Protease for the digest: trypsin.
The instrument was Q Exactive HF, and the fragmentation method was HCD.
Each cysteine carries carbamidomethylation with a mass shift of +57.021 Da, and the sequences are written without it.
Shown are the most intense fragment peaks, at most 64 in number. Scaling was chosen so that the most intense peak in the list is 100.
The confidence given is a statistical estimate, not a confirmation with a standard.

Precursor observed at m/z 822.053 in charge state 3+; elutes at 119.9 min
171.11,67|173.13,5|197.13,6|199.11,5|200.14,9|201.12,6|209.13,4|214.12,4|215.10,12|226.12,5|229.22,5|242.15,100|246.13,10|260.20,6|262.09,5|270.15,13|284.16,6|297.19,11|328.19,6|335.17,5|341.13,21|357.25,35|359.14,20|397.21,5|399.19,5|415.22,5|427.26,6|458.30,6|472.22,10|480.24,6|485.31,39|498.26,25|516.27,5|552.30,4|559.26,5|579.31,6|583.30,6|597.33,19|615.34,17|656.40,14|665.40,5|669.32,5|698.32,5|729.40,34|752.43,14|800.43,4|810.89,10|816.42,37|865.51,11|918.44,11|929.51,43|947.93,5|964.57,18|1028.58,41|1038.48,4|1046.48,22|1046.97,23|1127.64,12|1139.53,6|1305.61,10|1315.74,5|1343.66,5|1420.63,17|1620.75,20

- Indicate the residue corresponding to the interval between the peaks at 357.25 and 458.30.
  A residue mass of 101.05, that of threonine (T), matches the observed gap of 101.05.

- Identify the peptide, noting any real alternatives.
  GIAMPTCISIDNCICHYTPLK - 0.99

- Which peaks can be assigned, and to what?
  b(2) 171.11, b(3) 242.15, y(2) 260.20, int(PTC-H2O) 341.13, y(3) 357.25, int(PTC) 359.14, y(4) 458.30, int(PTCI) 472.22, y(8)(2+) 516.27, y(13)(2+) 810.89, y(7) 918.44, y(17)(2+) 1046.48, y(10) 1305.61, y(11) 1420.63, y(13) 1620.75
Likely co-fragmented peptide: VDLSTVVLSPM(ox)PGAIK (2+, m/z 821.95): b(2) 215.10, b(3) 328.19, b(4) 415.22, y(5) 485.31, b(6) 615.34, y(7) 729.40, y(8) 816.42, y(9) 929.51, y(10) 1028.58, y(11) 1127.64